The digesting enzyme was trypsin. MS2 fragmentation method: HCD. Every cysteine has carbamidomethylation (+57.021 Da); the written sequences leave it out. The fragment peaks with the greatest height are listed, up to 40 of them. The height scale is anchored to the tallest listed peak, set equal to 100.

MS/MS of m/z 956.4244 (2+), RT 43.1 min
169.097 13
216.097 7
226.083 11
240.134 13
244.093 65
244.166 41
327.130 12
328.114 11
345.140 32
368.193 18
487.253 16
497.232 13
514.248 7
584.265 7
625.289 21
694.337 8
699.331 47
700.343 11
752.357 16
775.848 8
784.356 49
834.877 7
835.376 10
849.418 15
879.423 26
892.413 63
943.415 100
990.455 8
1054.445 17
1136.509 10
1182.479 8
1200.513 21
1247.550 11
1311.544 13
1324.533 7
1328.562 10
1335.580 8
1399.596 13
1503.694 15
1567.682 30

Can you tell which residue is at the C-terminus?
It is lysine (K).

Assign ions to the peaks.
244.166 = y2+; 487.253 = y4+; 699.331 = y6+; 943.415 = y8+; 1200.513 = y10+; 1328.562 = y11+; 1399.596 = y12+; 1567.682 = y14+; 784.356 = y14++; 834.877 = y15++; 244.093 = b2+; 345.140 = b3+; 584.265 = b6+; 879.423 = y8-CH4SO+; 1054.445 = y9-NH3+; 1311.544 = y11-NH3+; 1503.694 = y14-CH4SO+; 752.357 = y14-CH4SO++; 775.848 = y14-NH3++; 226.083 = b2-H2O+; 327.130 = b3-H2O+; 328.114 = b3-NH3+; 216.097 = a2+; 169.097 = int(PA); 240.134 = int(PAA); 368.193 = int(PAAQ); 497.232 = int(PAAQE); 625.289 = int(PAAQEQ); 835.376 = y15++ M+1

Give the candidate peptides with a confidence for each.
NETPAAQEQPM(ox)PDNEPK
Certainty: 99%

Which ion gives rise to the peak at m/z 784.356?
The signal at m/z 784.356 corresponds to y14++, namely the last 14 residues (PAAQEQPMPDNEPK), charge 2+.

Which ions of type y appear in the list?
y2, y4, y6, y8, y10, y11, y12, y14 and y15.